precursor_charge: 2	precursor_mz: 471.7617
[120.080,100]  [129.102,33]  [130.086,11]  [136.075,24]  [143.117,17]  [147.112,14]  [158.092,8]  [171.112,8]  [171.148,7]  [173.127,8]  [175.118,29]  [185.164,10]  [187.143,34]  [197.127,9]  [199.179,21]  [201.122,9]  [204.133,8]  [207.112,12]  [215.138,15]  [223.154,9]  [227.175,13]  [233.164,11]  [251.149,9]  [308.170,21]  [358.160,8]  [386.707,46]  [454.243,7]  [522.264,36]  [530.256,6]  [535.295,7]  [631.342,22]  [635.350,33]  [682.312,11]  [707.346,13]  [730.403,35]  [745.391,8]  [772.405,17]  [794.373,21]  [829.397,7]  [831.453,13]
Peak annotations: imm F (120.080), a2 (143.117), y1-17 (158.092), b2 (171.112), y1 (175.118), internal-HL-28 (223.154), internal-HL (251.149), b3 (308.170), y6^2 (386.707), y4 (522.264), y5 (635.350), y6 (772.405)
Possible sequences:
- AVHLAFER - 95%
Mods: none | Calculated mass: 941.5083 Da | Mass error: +0.6 ppm | Bonds covered: 4 of 7 | From protein: Phosphoinositide 3-kinase adapter subunit (aap-1, G5EDP9) | Protein positions: 157-164 | Neutral mass: 941.509 Da | Stretches of unproven order: A1-V2, A5-E7

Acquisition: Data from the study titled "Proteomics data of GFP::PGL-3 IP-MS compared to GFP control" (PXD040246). Sample origin: Caenorhabditis elegans. Experimental condition: material: embryos; treatment: heat stress (26 °C); extract: GFP-Trap immunoprecipitation. Digestion enzyme: trypsin. The peptide ions were fragmented by HCD; the mass spectrometer was Orbitrap Exploris 480.